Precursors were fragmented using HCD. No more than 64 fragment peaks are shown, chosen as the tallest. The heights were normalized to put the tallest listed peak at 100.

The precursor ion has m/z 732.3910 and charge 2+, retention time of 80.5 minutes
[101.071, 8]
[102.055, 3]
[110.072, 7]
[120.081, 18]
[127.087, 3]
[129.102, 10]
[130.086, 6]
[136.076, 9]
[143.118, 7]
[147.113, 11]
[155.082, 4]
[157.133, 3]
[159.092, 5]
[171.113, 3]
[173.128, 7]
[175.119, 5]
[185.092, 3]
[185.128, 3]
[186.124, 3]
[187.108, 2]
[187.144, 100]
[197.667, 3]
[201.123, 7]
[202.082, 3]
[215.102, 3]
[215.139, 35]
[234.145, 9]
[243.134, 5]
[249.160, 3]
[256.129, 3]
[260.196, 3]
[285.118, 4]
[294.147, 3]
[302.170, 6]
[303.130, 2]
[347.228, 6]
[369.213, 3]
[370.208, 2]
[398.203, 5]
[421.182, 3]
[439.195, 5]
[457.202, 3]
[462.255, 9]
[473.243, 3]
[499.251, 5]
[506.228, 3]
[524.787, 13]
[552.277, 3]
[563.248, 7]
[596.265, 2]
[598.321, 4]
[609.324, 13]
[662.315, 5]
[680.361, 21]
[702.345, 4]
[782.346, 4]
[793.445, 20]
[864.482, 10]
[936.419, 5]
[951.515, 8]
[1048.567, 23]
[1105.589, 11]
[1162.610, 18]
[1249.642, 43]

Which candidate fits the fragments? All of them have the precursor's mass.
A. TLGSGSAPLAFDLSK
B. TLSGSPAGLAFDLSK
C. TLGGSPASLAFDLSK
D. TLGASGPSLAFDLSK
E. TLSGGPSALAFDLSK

E, namely TLSGGPSALAFDLSK. Matched ions (b and y): 12 for A, 12 for B, 12 for C, 9 for D and 16 for E.

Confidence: almost certain
Peaks accounted for: 147.113 = y(1) +K, 234.145 = y(2) +S, 347.228 = y(3) +L, 462.255 = y(4) +D, 609.324 = y(5) +F, 680.361 = y(6) +A, 793.445 = y(7) +L, 864.482 = y(8) +A, 951.515 = y(9) +S, 1048.567 = y(10) +P, 524.787 = y(10)++, 1105.589 = y(11) +G, 1162.610 = y(12) +G, 1249.642 = y(13) +S, 215.139 = b(2) +TL, 302.170 = b(3) +S, 129.102 = y(1)-H2O, 130.086 = y(1)-NH3, 398.203 = b(5)-H2O, 187.144 = a(2), 127.087 = GP-CO internal, 155.082 = GP internal, 157.133 = AL-CO internal, 173.128 = LS-CO internal, 185.092 = PS internal, 185.128 = AL internal, 201.123 = LS internal, 202.082 = SGG internal, 256.129 = PSA internal, 369.213 = PSAL internal, 120.081 = imm. F